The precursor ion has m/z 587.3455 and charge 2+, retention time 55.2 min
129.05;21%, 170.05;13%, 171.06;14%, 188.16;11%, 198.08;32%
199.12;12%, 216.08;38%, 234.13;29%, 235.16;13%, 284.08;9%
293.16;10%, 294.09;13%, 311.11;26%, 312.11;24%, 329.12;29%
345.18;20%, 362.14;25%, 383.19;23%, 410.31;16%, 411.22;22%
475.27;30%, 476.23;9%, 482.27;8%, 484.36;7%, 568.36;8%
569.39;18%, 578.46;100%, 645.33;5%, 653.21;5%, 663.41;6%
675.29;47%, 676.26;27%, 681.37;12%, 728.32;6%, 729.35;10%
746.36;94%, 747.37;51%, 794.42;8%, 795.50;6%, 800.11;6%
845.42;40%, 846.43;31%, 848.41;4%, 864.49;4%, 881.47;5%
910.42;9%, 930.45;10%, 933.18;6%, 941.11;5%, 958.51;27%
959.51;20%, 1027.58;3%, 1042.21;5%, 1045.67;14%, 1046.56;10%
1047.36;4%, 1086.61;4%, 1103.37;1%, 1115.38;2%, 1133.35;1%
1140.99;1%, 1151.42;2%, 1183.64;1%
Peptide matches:
#1 QSLVASLIQSK (prob. 0.99)
Modified residues: none
Formula: C51H92N14O17
Matched intensity: 73%
Bonds covered: 8 of 10
Annotation:
129.05;21% "y1-H2O", 170.05;13% "unassigned", 171.06;14% "unassigned", 188.16;11% "a2", 198.08;32% "b2-H2O"
199.12;12% "unassigned", 216.08;38% "b2", 234.13;29% "y2", 235.16;13% "unassigned", 284.08;9% "unassigned"
293.16;10% "unassigned", 294.09;13% "unassigned", 311.11;26% "b3-H2O", 312.11;24% "unassigned", 329.12;29% "b3"
345.18;20% "y3-NH3", 362.14;25% "y3", 383.19;23% "unassigned", 410.31;16% "b4-H2O", 411.22;22% "b4-NH3"
475.27;30% "y4", 476.23;9% "y4 isotope", 482.27;8% "b5-NH3", 484.36;7% "unassigned", 568.36;8% "unassigned"
569.39;18% "unassigned", 578.46;100% "precursor-H2O++", 645.33;5% "unassigned", 653.21;5% "unassigned", 663.41;6% "unassigned"
675.29;47% "y6", 676.26;27% "y6 isotope", 681.37;12% "b7-H2O", 728.32;6% "y7-H2O", 729.35;10% "y7-NH3"
746.36;94% "y7", 747.37;51% "y7 isotope", 794.42;8% "b8-H2O", 795.50;6% "unassigned", 800.11;6% "unassigned"
845.42;40% "y8", 846.43;31% "unassigned", 848.41;4% "unassigned", 864.49;4% "unassigned", 881.47;5% "unassigned"
910.42;9% "unassigned", 930.45;10% "unassigned", 933.18;6% "unassigned", 941.11;5% "unassigned", 958.51;27% "y9"
959.51;20% "y9 isotope", 1027.58;3% "unassigned", 1042.21;5% "unassigned", 1045.67;14% "y10", 1046.56;10% "y10 isotope"
1047.36;4% "unassigned", 1086.61;4% "unassigned", 1103.37;1% "unassigned", 1115.38;2% "unassigned", 1133.35;1% "unassigned"
1140.99;1% "unassigned", 1151.42;2% "unassigned", 1183.64;1% "unassigned"

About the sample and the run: The biological source of the sample is Xenopus laevis. Sample conditions: material: egg extract; extract: biotinylated H3.3 N-terminal tail peptide pull-down, streptavidin beads. The protease used was trypsin. Precursors were fragmented using HCD; instrument: Orbitrap Fusion. Fragments were measured at unit resolution, so match them within 0.5 m/z.